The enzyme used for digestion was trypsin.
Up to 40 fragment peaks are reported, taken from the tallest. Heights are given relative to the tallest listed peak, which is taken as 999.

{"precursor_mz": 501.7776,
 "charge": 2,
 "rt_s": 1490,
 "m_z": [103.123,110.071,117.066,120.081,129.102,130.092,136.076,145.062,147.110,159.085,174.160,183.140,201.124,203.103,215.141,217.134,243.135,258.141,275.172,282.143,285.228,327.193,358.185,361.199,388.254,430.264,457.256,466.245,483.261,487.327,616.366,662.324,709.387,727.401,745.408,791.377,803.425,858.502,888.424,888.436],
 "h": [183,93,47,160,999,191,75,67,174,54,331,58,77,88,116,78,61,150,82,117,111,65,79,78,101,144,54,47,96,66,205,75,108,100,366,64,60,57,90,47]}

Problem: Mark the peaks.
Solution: {"275.172": "y2 +QK", "388.254": "y3 +L", "487.327": "y4 +V", "616.366": "y5 +E", "745.408": "y6 +E", "858.502": "y7 +L", "145.062": "b2 +SG", "258.141": "b3 +L", "129.102": "y1-H2O", "727.401": "y6-H2O", "117.066": "a2"}

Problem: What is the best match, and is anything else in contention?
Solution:
#1 SGLEEVLQK (99%)

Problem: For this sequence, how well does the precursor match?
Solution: Theoretical m/z = 501.7769, thus error = +1.3 ppm.

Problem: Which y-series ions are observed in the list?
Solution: y2, y3, y4, y5, y6 and y7.

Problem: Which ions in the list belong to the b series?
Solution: b2 and b3.

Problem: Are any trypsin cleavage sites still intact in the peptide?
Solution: No missed sites.